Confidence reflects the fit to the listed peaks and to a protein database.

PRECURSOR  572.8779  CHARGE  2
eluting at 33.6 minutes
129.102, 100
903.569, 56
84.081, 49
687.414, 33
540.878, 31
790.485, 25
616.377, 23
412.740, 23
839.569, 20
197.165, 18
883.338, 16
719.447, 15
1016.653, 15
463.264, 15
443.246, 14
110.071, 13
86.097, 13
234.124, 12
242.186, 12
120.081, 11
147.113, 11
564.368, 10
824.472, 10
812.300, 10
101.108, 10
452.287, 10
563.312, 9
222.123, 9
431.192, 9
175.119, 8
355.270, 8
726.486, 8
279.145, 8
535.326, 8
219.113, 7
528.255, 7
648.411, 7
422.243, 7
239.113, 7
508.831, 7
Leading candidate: KILAAIIM(ox)KK
How sure: 99%
Other candidates: none
Chemical formula: C53H101N13O12S
Protein match: Double-stranded RNA-specific adenosine deaminase (ADAR, P55265)
Organism: Homo sapiens
Observed mass: 1143.741 Da
Ions assigned:
129.102, 100 y1-H2O
903.569, 56 y8
84.081, 49 imm. K-NH3
687.414, 33 ?
540.878, 31 precursor-CH4SO++
790.485, 25 y7
616.377, 23 ?
412.740, 23 ?
839.569, 20 y8-CH4SO
197.165, 18 ?
883.338, 16 ?
719.447, 15 y6
1016.653, 15 y9
463.264, 15 ?
443.246, 14 ?
110.071, 13 ?
86.097, 13 imm. L/I
234.124, 12 ?
242.186, 12 b2
120.081, 11 ?
147.113, 11 y1
564.368, 10 precursor-NH3++
824.472, 10 ?
812.300, 10 ?
101.108, 10 a1
452.287, 10 y8++
563.312, 9 ?
222.123, 9 ?
431.192, 9 ?
175.119, 8 ?
355.270, 8 b3
726.486, 8 y7-CH4SO
279.145, 8 ?
535.326, 8 y4
219.113, 7 ?
528.255, 7 ?
648.411, 7 y5
422.243, 7 y3
239.113, 7 ?
508.831, 7 y9++
Probable second peptide in the scan: FATHAAALSVR/2 at m/z 572.32, with y1 175.119, b2 219.113, b5 528.255, y6 616.377, y7 687.414, y8 824.472

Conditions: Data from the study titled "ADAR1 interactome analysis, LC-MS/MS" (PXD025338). The biological material was derived from Homo sapiens. Proteins were cut into peptides with trypsin. Fragmentation was carried out by HCD, with Q Exactive as the instrument.